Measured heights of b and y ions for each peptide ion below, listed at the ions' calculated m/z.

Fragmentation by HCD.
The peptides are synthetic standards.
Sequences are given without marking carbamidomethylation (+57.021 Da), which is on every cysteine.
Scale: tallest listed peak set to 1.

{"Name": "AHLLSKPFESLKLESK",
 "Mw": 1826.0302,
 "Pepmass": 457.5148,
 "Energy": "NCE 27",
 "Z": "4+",
 "MZ": [147.11,209.10,234.14,238.64,302.69,322.19,325.70,363.19,374.23,393.22,402.74,435.27,435.92,451.26,464.93,467.27,476.27,502.62,512.28,522.30,531.97,540.32,540.80,555.80,560.98,586.00,589.33,604.37,612.34,650.40,653.37,696.89,732.93,753.43,804.48,933.53,1080.59,1177.65],
 "ab": [0.18,0.64,0.39,0.05,0.04,0.40,0.03,0.06,0.03,0.74,0.12,0.13,0.05,0.04,0.03,0.06,0.19,0.22,0.05,0.19,0.09,0.93,0.15,0.10,0.03,0.10,1.00,0.07,0.08,0.07,0.08,0.24,0.02,0.12,0.05,0.07,0.04,0.05],
 "annotation": ["y1","b2","y2","y4 2+","y5 2+","b3","b6 2+","y3","b7 2+","y10 3+","y7 2+","b4","y11 3+","b12 3+","y12 3+","y8 2+","y4","y13 3+","b9 2+","b5","b14 3+","y14 3+","y9 2+","b10 2+","b15 3+","y15 3+","y10 2+","y5","b11 2+","b6","y11 2+","y12 2+","b13 2+","y13 2+","y7","y8","y9","y10"]}

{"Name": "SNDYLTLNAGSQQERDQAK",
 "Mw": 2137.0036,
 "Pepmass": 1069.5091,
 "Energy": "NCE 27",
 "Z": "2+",
 "MZ": [147.11,202.08,218.15,317.11,346.21,461.24,480.17,593.26,617.34,666.32,694.30,722.86,746.38,773.38,807.39,829.93,874.44,911.46,968.97,992.47,996.46,1002.50,1049.49,1089.53,1146.55,1217.59,1331.63,1444.71,1545.76,1658.85,1792.81],
 "ab": [0.10,0.06,0.16,0.46,0.36,0.11,0.38,0.27,0.25,0.15,0.27,0.16,0.13,0.46,0.16,0.45,0.17,1.00,0.32,0.23,0.14,0.15,0.06,0.20,0.66,0.51,0.89,0.36,0.58,0.06,0.22],
 "annotation": ["y1","b2","y2","b3","y3","y4","b4","b5","y5","y12 2+","b6","y13 2+","y6","y14 2+","b7","y15 2+","y7","y16 2+","y17 2+","b9","b18 2+","y8","b10","y9","y10","y11","y12","y13","y14","y15","b16"]}

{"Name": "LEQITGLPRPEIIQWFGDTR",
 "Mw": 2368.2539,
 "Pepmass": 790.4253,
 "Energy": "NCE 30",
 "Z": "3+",
 "MZ": [175.12,243.13,276.17,371.19,391.19,448.22,484.28,585.32,595.28,759.40,781.36,807.92,864.47,892.98,909.42,943.50,1000.04,1022.51,1064.07,1105.64,1128.59,1361.68],
 "ab": [0.03,0.20,0.49,0.31,0.01,0.04,0.03,0.01,0.06,0.01,0.15,0.35,0.09,0.53,0.06,1.00,0.49,0.01,0.27,0.01,0.05,0.03],
 "annotation": ["y1","b2","y2","b3","y3","y4","b4","b5","y5","y12 2+","y6","y13 2+","y14 2+","y15 2+","y7","y16 2+","y17 2+","y8","y18 2+","b10","y19 2+","y11"]}

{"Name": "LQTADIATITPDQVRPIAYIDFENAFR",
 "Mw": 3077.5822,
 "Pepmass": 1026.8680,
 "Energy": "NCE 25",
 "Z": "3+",
 "MZ": [175.12,242.15,343.20,392.19,414.23,507.27,529.26,642.35,713.38,783.38,806.42,814.43,855.95,919.98,927.51,977.49,1026.02,1028.56,1076.54,1133.09,1174.55,1183.61,1219.13,1275.67,1333.18,1419.23],
 "ab": [0.05,1.00,0.31,0.02,0.12,0.04,0.40,0.29,0.17,0.17,0.06,0.12,0.02,0.13,0.09,0.05,0.46,0.09,0.75,0.29,0.03,0.49,0.66,0.16,0.13,0.19],
 "annotation": ["y1","b2","b3","y6 2+","b4","y4","b5","b6","b7","y6","y13 2+","b8","y14 2+","y15 2+","b9","y16 2+","y17 2+","b10","y18 2+","y19 2+","y9","y20 2+","y21 2+","y22 2+","y23 2+","y25 2+"]}

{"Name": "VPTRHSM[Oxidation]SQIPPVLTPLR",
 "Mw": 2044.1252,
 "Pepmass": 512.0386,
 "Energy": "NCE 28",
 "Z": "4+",
 "MZ": [175.12,193.13,197.13,243.66,288.20,300.20,347.50,385.20,385.26,398.26,413.21,417.55,446.78,449.90,456.72,486.30,520.75,554.30,577.29,591.34,599.39,625.82,649.36,674.35,698.46,723.88,780.42,795.51,1153.58],
 "ab": [0.05,0.04,0.05,0.01,0.01,0.01,0.01,0.02,0.25,0.03,0.01,0.07,0.15,0.01,0.01,0.26,0.51,0.01,1.00,0.01,0.43,0.07,0.01,0.06,0.09,0.11,0.04,0.14,0.09],
 "annotation": ["y1","y3 2+","b2","y4 2+","y2","y5 2+","b9 3+","b10 3+","y3","y7 2+","b7 2+","b11 3+","y8 2+","b12 3+","b8 2+","y4","b9 2+","b15 3+","b10 2+","b5","y5","b11 2+","y17 3+","b12 2+","y6","b13 2+","b14 2+","y7","b10"]}

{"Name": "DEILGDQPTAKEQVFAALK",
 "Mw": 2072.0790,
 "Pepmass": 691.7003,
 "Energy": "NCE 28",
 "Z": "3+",
 "MZ": [147.11,245.08,260.20,331.23,358.16,402.27,471.24,517.31,549.34,552.82,603.35,648.41,651.87,715.90,773.42,801.93,858.47,905.51,915.01,1033.60,1205.69,1302.74],
 "ab": [0.07,0.91,0.04,0.04,0.45,0.03,0.06,0.01,0.03,0.01,0.01,0.01,0.23,0.10,0.10,1.00,0.87,0.03,0.21,0.02,0.01,0.04],
 "annotation": ["y1","b2","y2","y3","b3","y4","b4","y9 2+","y5","y10 2+","y11 2+","y6","y12 2+","y13 2+","y14 2+","y15 2+","y16 2+","y8","y17 2+","y9","y11","y12"]}

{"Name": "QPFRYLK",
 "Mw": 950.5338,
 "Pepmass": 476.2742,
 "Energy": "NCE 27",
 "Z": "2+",
 "MZ": [147.11,226.12,260.20,290.18,346.68,363.72,403.22,412.24,423.26,579.36,692.35,726.43,805.44,823.48],
 "ab": [0.59,0.01,0.10,0.01,0.04,0.02,1.00,0.15,0.08,0.07,0.01,0.20,0.13,0.09],
 "annotation": ["y1","b2","y2","y4 2+","b5 2+","y5 2+","b6 2+","y6 2+","y3","y4","b5","y5","b6","y6"]}

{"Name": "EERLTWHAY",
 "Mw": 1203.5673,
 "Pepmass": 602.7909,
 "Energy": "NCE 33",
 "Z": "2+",
 "MZ": [182.08,253.12,390.18,408.21,415.19,476.74,512.25,538.27,629.33,677.30,815.40,946.49,952.46,1075.53],
 "ab": [0.97,0.15,0.23,0.05,0.09,0.76,0.31,0.08,0.29,0.04,1.00,0.06,0.20,0.45],
 "annotation": ["y1","y2","y3","b6 2+","b3","b7 2+","b8 2+","y8 2+","b5","y5","b6","y7","b7","y8"]}

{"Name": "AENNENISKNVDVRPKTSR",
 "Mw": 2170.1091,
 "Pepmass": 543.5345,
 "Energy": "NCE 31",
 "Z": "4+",
 "MZ": [175.12,201.09,315.13,372.73,422.26,433.92,462.93,479.78,500.63,529.31,538.64,558.22,581.66,586.33,588.35,619.67,650.38,657.68,693.89,700.70,750.44,785.34,807.46,843.52,871.98],
 "ab": [0.02,0.20,0.02,0.01,1.00,0.01,0.03,0.07,0.02,0.05,0.06,0.01,0.06,0.15,0.03,0.16,0.06,0.72,0.25,0.16,0.06,0.01,0.12,0.02,0.05],
 "annotation": ["y1","b2","b3","y6 2+","y7 2+","y11 3+","y12 3+","y8 2+","y13 3+","y9 2+","y14 3+","b5","y15 3+","y10 2+","y5","y16 3+","y11 2+","y17 3+","y12 2+","y18 3+","y13 2+","b7","y14 2+","y7","y15 2+"]}

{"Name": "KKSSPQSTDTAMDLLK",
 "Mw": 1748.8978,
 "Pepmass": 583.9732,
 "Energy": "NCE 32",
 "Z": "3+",
 "MZ": [129.10,147.11,257.20,260.20,264.66,328.69,344.23,372.21,373.28,396.22,422.73,431.26,480.24,488.31,504.26,528.31,530.77,566.29,619.35,631.81,656.37,660.33,689.32,690.39,703.85,743.40,745.86,791.43,802.40,811.41,844.45,906.46,959.48,1007.51,1094.54,1131.56],
 "ab": [0.48,0.35,0.10,0.23,0.20,0.18,0.08,0.10,0.25,0.15,0.08,0.14,0.28,0.28,0.09,0.06,0.06,0.31,0.66,0.02,0.33,0.10,0.16,0.77,0.02,0.18,0.05,0.88,0.08,0.05,0.07,1.00,0.08,0.46,0.58,0.02],
 "annotation": ["b2 2+","y1","b2","y2","b5 2+","b6 2+","b3","b7 2+","y3","y7 2+","b8 2+","b4","b9 2+","y4","y9 2+","b5","b10 2+","b11 2+","y5","b12 2+","b6","y12 2+","b13 2+","y6","y13 2+","b7","b14 2+","y7","b15 2+","y15 2+","b8","y8","b9","y9","y10","b11"]}

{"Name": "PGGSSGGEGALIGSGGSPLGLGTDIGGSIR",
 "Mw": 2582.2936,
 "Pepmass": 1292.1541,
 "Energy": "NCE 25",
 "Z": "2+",
 "MZ": [175.12,288.20,432.26,489.28,602.36,629.25,717.39,757.31,818.44,870.40,875.46,983.48,988.54,1040.50,1045.56,1099.57,1127.53,1184.55,1215.12,1241.58,1243.63,1255.70,1328.61,1342.73,1399.75,1456.78,1538.74,1543.81,1600.83,1708.85,1713.91,1827.00,1981.95],
 "ab": [0.25,0.06,0.09,0.36,0.74,0.36,0.12,0.27,0.08,0.53,0.52,1.00,0.13,0.13,0.54,0.08,0.12,0.07,0.10,0.07,0.07,0.54,0.35,0.10,0.11,0.28,0.18,0.17,0.86,0.11,0.21,0.08,0.07],
 "annotation": ["y1","y2","y4","y5","y6","b8","y7","b10","y8","b11","y9","b12","y10","b13","y11","y25 2+","b14","b15","y28 2+","b16","y29 2+","y13","b17","y14","y15","y16","b19","y17","y18","b21","y19","y20","b24"]}

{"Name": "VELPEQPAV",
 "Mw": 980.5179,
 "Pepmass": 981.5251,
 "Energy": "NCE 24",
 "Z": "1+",
 "MZ": [189.12,229.12,286.18,342.20,414.23,439.26,568.30,640.33,696.36,753.41,793.41,864.45,882.46],
 "ab": [0.01,0.01,0.07,0.02,0.10,0.02,0.04,0.89,1.00,0.28,0.05,0.11,0.01],
 "annotation": ["y2","b2","y3","b3","y4","b4","b5","y6","b6","y7","b7","b8","y8"]}

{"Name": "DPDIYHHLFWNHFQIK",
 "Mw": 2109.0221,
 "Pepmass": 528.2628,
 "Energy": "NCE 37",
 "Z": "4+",
 "MZ": [147.11,213.09,260.20,328.11,336.70,388.26,441.20,457.24,486.76,502.93,535.32,560.29,616.83,633.32,672.38,685.36,753.89,786.43,835.42,972.51,1119.57,1232.66,1369.72],
 "ab": [1.00,0.97,0.58,0.57,0.45,0.14,0.08,0.15,0.16,0.27,0.90,0.30,0.11,0.15,0.57,0.43,0.30,0.58,0.35,0.32,0.54,0.15,0.10],
 "annotation": ["y1","b2","y2","b3","y5 2+","y3","b4","y10 3+","y7 2+","y11 3+","y4","y8 2+","y9 2+","y14 3+","y5","y10 2+","y11 2+","y6","y12 2+","y7","y8","y9","y10"]}